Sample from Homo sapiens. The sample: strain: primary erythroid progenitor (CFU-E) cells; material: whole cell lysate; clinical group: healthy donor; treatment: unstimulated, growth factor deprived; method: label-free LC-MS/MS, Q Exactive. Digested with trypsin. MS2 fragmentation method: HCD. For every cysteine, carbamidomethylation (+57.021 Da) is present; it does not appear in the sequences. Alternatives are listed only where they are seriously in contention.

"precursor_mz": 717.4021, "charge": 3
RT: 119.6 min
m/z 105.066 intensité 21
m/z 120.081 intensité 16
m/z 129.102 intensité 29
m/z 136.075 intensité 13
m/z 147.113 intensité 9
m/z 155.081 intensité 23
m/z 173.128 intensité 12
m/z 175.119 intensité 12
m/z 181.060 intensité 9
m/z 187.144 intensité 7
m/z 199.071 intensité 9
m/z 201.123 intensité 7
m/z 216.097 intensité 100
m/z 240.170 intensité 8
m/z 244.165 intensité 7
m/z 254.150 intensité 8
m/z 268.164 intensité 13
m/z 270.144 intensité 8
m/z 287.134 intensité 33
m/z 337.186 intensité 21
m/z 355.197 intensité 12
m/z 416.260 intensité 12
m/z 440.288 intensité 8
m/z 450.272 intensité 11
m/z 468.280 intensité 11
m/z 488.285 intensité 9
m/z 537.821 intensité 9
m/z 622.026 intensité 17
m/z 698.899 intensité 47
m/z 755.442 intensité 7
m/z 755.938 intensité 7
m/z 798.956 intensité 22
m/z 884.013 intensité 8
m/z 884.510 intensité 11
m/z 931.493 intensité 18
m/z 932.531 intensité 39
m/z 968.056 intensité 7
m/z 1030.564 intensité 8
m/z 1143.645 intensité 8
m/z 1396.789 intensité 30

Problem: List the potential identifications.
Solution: SQAPGISLPGVLVGNKTDLAGR
ID confidence: 0.99

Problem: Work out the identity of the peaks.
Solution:
b2 216.097
y14++ 698.899
y19++ 932.531
b3 287.134
y14 1396.789
int(PG) 155.081
y16++ 798.956
y9 931.493
y19+++ 622.026
int(PGI) 268.164
int(PGIS) 355.197
y1 175.119
y4 416.260
int(IS-CO) 173.128
y18++ M+1 884.510
int(PGISL) 468.280
b2-NH3 199.071
y11 1143.645
int(PGV) 254.150
y10 1030.564
y18++ 884.013
y20++ 968.056
int(IS) 201.123
y15++ M+1 755.938
y15++ 755.442